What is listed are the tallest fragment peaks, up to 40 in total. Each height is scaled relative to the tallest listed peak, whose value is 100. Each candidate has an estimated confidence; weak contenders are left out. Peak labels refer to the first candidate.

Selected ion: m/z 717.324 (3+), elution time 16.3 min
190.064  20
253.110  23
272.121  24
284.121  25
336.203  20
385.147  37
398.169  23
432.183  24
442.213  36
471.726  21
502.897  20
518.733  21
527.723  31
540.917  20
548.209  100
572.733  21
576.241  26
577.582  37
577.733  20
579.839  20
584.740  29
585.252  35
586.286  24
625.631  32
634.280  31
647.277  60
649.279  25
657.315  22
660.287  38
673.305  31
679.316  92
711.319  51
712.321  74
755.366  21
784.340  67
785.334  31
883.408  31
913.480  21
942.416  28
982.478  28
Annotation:
* 385.15 = y(3) +DHN
* 548.21 = y(4) +Y
* 647.28 = y(5) +V
* 784.34 = y(6) +H
* 883.41 = y(7) +V
* 442.21 = y(7)++
* 982.48 = y(8) +V
* 284.12 = b(3) +DPA
* 584.74 = b(11)++
* 634.28 = b(12)++ +V
* 576.24 = b(11)-NH3++
* 711.32 = precursor-H2O+++
* 336.20 = internal-VVH
* 398.17 = internal-PADN
Assignment: DPADNSHTTTQVVHVYDHN
Match confidence: probable
Next best: nothing close
Formula: C90H132N28O34 | Calculated mass: 2148.9461 Da | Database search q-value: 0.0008 | From protein: Late embryogenesis abundant protein At3g53040-like (LOC101494467, A0A1S2Y0W2) | Residues: 58-76 | Species: Cicer arietinum

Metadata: The study examines how germination, homogenisation of sprouts and co-incubation of homogenates from different species enhance proteolysis of seed proteins. Peptides released from chickpea, lentil, mung bean and broccoli were profiled in soaked seeds, sprouted seeds, and homogenised sprouts incubated alone or mixed with other species. Instrument: timsTOF Pro.